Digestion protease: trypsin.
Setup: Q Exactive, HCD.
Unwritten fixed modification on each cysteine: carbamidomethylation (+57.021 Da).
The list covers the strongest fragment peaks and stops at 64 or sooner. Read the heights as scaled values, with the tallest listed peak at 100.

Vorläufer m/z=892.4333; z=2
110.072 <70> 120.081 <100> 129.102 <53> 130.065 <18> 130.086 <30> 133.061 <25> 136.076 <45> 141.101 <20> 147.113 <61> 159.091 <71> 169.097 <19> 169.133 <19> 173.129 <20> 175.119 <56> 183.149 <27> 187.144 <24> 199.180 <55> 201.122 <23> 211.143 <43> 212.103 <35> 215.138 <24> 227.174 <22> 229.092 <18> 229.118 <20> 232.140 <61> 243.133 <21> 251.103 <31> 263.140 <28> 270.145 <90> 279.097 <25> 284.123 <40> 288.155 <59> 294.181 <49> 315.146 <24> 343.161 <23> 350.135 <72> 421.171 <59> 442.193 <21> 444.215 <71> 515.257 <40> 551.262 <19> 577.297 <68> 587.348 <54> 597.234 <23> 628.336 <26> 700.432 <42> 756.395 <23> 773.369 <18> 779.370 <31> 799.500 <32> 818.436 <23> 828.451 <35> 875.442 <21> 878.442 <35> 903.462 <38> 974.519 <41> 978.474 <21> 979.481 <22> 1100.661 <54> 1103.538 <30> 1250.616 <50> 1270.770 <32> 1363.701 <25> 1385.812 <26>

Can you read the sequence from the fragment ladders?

Precursor m/z = 892.4333, charge = 2+, neutral mass = 1782.852 Da.

Start at 19.018 (water plus a proton) and follow the y series from the C-terminus:
y1 175.119: +156.101 = R
y2 232.140: +57.021 = G
y4 444.215: +212.075 = a gap consistent with D + P
y5 515.257: +71.042 = A
y6 628.336: +113.079 = L/I
y7 756.395: +128.059 = Q
y8 903.462: +147.067 = F
y10 1103.538: +200.076 = a gap consistent with A + E
y11 1250.616: +147.078 = F
y12 1363.701: +113.085 = L/I
Going from the last y ion to the whole peptide (MH+): 420.16 = an unread stretch

b-ion ladder, read starting at the N-terminus, from a single proton (1.007):
b2 279.097: +278.090 = a gap consistent with D + Y, or F + M, or M + M(+15.99)
b3 350.135: +71.038 = A
b4 421.171: +71.036 = A

So far the sequence reads (278.090 Da)AALF(200.076 Da)FQLA(212.075 Da)GR, with masses in place of the unread parts. L = Leu or Ile.

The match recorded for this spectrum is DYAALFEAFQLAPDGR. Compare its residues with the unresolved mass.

Gap 278.090 -> DY (278.090)
Gap 200.076 -> EA (200.080)
Gap 212.075 -> PD (212.080)
The peptide's calculated mass is 1782.858 Da.

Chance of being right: 99%
Fragment assignments: 120.081: immonium F, 350.135: b3, 444.215: y4, 232.140: y2, 421.171: b4, 175.119: y1, 1250.616: y11, 136.076: immonium Y, 284.123: internal APD, 515.257: y5, 903.462: y8, 251.103: a2, 1103.538: y10, 628.336: y6, 279.097: b2, 1363.701: y12, 756.395: y7